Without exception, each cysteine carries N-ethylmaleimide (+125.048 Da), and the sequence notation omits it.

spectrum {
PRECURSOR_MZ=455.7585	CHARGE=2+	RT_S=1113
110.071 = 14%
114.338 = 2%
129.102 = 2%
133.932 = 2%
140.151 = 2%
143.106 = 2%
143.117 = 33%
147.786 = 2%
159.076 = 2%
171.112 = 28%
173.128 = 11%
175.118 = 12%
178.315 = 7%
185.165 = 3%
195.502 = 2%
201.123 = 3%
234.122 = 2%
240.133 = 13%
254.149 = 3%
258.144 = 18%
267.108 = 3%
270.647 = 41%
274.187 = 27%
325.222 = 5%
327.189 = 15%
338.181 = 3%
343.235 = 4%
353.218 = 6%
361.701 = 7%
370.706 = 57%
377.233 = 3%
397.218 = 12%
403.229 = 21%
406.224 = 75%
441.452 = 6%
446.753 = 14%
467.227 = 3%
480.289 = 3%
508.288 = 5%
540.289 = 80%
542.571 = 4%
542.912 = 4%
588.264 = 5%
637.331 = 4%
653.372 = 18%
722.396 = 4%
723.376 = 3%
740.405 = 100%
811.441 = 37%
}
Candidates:
  VASIHEVR - 0.99
PTMs: none | Chemical formula: C39H67N13O12 | Mass error: -0.8 ppm | Intensity explained: 92% | Measured neutral mass: 909.502 Da | Order not shown by the fragments: none
Fragment ions: 175.12 y1, 274.19 y2, 403.23 y3, 540.29 y4, 270.65 y4^2, 653.37 y5, 327.19 y5^2, 740.41 y6, 370.71 y6^2, 811.44 y7, 406.22 y7^2, 171.11 b2, 258.14 b3, 508.29 b5, 637.33 b6, 722.40 y6-18, 723.38 y6-17, 361.70 y6-18^2, 397.22 y7-18^2, 240.13 b3-18, 353.22 b4-18, 143.12 a2, 480.29 a5, 446.75 p-18^2, 159.08 int AS, 173.13 int SI-28, 201.12 int SI, 267.11 int HE, 338.18 int SIH, 467.23 int SIHE, 110.07 immonium H

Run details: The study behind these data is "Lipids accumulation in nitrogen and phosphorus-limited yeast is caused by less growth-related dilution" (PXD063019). Organisms in this study: Yarrowia lipolytica and Rhodotorula toruloides. The sample: strain: IFO0880; material: cells; method: label-free data-dependent acquisition, Orbitrap Fusion Lumos. For digestion, trypsin was used. Fragmentation by HCD.